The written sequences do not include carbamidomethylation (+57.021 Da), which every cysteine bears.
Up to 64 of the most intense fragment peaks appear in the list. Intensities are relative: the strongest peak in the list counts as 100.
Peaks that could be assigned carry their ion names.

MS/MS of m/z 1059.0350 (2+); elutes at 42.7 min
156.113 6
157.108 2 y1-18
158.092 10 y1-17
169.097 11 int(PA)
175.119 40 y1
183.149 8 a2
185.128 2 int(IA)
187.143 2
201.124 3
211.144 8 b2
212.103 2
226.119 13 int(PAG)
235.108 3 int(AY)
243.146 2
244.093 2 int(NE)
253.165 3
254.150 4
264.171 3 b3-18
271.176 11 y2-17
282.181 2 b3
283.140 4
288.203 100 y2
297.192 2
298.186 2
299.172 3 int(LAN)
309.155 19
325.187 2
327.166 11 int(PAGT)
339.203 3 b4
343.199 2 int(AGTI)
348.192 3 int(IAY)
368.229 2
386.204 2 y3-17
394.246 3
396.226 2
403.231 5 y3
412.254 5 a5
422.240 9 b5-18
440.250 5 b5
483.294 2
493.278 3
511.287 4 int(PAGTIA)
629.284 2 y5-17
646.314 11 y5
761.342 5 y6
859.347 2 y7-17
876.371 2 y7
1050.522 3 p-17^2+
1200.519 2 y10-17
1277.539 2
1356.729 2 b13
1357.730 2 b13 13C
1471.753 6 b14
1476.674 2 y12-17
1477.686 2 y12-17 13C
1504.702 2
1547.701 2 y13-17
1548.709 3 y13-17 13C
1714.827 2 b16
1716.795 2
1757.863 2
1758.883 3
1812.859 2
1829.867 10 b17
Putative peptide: LPAGTIAYLANRDDNEDLR
Reliability: near certain
Alternative assignments: none
Share of listed intensity explained: 81% | Bonds covered: 10 of 18 | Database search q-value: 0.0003 | Neutral mass: 2116.055 Da

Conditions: Proteolysis: trypsin. MS/MS fragmentation: HCD.